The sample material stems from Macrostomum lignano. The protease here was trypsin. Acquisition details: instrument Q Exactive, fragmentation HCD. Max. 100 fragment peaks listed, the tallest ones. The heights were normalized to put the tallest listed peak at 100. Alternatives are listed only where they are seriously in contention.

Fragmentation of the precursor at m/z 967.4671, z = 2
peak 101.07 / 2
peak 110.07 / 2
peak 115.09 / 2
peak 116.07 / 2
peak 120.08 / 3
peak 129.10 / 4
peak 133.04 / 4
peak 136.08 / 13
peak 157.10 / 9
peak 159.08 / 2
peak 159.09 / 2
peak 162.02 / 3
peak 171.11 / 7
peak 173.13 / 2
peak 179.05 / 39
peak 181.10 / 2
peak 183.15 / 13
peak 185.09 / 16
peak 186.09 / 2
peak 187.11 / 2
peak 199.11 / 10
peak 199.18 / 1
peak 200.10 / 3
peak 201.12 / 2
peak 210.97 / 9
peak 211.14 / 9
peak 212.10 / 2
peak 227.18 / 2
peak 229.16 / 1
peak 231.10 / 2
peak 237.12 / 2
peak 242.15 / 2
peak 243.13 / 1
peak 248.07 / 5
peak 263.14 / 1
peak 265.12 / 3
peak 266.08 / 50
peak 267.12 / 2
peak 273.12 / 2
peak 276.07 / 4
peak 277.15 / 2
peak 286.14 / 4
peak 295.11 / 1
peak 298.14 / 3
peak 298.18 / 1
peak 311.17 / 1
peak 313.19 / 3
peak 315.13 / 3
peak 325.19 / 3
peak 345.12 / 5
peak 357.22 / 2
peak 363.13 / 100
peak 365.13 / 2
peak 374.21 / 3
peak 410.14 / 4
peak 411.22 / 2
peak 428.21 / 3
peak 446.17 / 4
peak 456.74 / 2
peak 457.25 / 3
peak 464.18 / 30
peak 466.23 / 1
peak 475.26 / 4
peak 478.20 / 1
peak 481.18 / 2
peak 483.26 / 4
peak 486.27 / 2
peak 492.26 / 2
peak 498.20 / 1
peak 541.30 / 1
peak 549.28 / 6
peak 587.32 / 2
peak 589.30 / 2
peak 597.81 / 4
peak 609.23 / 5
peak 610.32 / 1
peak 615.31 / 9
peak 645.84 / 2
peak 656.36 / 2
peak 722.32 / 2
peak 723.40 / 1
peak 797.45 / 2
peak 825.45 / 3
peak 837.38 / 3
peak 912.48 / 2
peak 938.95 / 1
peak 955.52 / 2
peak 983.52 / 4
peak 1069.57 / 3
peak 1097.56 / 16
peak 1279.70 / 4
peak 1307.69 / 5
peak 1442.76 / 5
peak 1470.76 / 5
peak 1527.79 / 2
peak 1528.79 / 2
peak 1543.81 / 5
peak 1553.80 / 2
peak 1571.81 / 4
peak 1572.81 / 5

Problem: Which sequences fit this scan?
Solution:
  SIREEPLSANPLYTPSC(cam) [0.99]

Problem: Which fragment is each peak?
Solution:
mz,ion
363.13,y3+
266.08,y2+
179.05,y1+
464.18,y4+
185.09,int. PS
1097.56,b10+
136.08,immonium Y
183.15,int. PL-CO
199.11,int. TP
615.31,b5+
211.14,int. PL
157.10,int. PS-CO
171.11,int. TP-CO
549.28,b10++
345.12,y3-H2O+
248.07,y2-H2O+
1470.76,b13+
1442.76,a13+
1307.69,b12+
1543.81,a14+
609.23,y5-H2O+
1572.81,b14+ M+1
1279.70,a12+
483.26,b9-H2O++
597.81,b11++
446.17,y4-H2O+
1571.81,b14+
133.04,immonium C(cam)
983.52,b9+
286.14,int. TPS
475.26,int. PLYT
374.21,int. PLY
825.45,b7+
837.38,y7+
325.19,int. NPL
265.12,int. YT
1069.57,a10+
201.12,b2+
492.26,b9++
357.22,b3+
587.32,a5+
1553.80,b14-H2O+
273.12,int. SAN
173.13,a2+
722.32,y6-H2O+
955.52,a9+
186.09,int. AN
645.84,b12-NH3++
589.30,b11-NH3++
159.08,int. SA
277.15,int. LY
212.10,int. NP
486.27,b4+
797.45,a7+
456.74,b8++
912.48,b8+
237.12,int. YT-CO
181.10,int. TP-H2O
298.18,int. PLS

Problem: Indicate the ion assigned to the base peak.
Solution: m/z 363.13: y3+, the last 3 residues (PSC), charge 1+.